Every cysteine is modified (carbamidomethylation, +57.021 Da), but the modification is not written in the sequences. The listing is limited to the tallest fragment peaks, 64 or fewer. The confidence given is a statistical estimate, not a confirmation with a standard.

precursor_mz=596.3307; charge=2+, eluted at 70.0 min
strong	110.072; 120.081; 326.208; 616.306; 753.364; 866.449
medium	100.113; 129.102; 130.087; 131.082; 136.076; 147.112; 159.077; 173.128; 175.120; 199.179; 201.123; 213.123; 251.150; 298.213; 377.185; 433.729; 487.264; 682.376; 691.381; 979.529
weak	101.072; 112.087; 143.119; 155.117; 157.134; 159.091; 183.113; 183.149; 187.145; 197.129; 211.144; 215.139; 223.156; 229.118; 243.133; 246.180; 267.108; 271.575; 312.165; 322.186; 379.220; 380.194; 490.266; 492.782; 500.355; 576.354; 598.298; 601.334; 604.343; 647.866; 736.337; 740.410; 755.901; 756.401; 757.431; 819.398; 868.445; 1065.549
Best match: (fo)-LALLHEGTGPR 0.90
Calculated mass: 1190.6408 Da
Error: +5.1 ppm
Matched intensity: 58%
Source protein: Structural maintenance of chromosomes protein 3 (SMC3, Q9UQE7)
Residues: 62-72
Protein's organism: Homo sapiens
Order not shown by the fragments: L1-A2, G7-P10
Annotated peaks:
m/z 110.07: imm. H
m/z 112.09: imm. R-NH3
m/z 131.08: GT-CO internal
m/z 159.08: GT internal
m/z 175.12: y1
m/z 213.12: b2
m/z 223.16: LH-CO internal
m/z 251.15: LH internal
m/z 267.11: HE internal
m/z 298.21: a3
m/z 312.17: y3-NH3
m/z 326.21: b3
m/z 377.19: y7++
m/z 380.19: LHE internal
m/z 433.73: y8++
m/z 487.26: y5
m/z 490.27: y9++
m/z 576.35: b5
m/z 598.30: y6-H2O
m/z 616.31: y6
m/z 736.34: y7-NH3
m/z 753.36: y7
m/z 866.45: y8
m/z 979.53: y9

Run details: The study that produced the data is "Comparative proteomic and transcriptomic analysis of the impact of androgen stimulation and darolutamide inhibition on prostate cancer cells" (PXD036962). The sample was sourced from Homo sapiens. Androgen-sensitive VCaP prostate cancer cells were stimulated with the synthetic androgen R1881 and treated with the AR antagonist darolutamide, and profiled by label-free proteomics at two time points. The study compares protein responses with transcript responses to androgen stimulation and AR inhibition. Recorded for this sample: strain: VCaP; material: prostate cancer cell line. Digestion was done with trypsin. The mass spectrometer used was Q Exactive Plus, with HCD as the fragmentation method.